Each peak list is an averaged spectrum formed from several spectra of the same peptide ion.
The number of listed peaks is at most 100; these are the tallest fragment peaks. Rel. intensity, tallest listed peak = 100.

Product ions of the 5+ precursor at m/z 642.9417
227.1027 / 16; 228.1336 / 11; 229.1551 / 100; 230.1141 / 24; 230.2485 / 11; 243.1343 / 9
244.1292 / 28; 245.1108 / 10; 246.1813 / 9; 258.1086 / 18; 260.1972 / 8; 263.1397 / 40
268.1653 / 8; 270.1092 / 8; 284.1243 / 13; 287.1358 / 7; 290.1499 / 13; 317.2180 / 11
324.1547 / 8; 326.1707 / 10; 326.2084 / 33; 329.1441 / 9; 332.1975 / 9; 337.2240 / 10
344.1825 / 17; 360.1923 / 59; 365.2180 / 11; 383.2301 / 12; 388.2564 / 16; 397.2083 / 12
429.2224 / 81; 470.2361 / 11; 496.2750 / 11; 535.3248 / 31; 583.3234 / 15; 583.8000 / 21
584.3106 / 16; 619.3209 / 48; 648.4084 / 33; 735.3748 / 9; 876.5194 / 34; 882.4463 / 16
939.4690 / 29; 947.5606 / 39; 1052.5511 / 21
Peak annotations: 246.18 = y2 +VK | 317.22 = y3 +A | 388.26 = y4 +A | 535.32 = y5 +F | 268.17 = y5++ | 648.41 = y6 +I | 876.52 = y8 +DI | 947.56 = y9 +A | 735.37 = b7 | 882.45 = b8 +F | 939.47 = b9 +G | 470.24 = b9++ | 1052.55 = b10 +I | 583.80 = b11++ +N | 619.32 = b12++ +A | 229.16 = y2-NH3 | 337.22 = b4-H2O | 228.13 = IN internal | 230.11 = QE-CO internal | 258.11 = QE internal | 287.14 = SAQ internal | 290.15 = FAA internal | 329.14 = AQE internal | 332.20 = IFA internal | 584.31 = b11++ iso1
Proposed sequence: VAALHDQFGINAAESAQEVAQIADIIFAAVK
P(correct): 0.90
Lower-ranked matches: n/a
PTMs: none
Theoretical neutral mass: 3209.6721 Da
Intensity explained: 57%
Protein match: Pyrroline-5-carboxylate reductase (proC, P0A9L8)
Residues: 42-72
Species: Escherichia coli

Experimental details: The sample originates from Escherichia coli. The peptide ions were fragmented by HCD.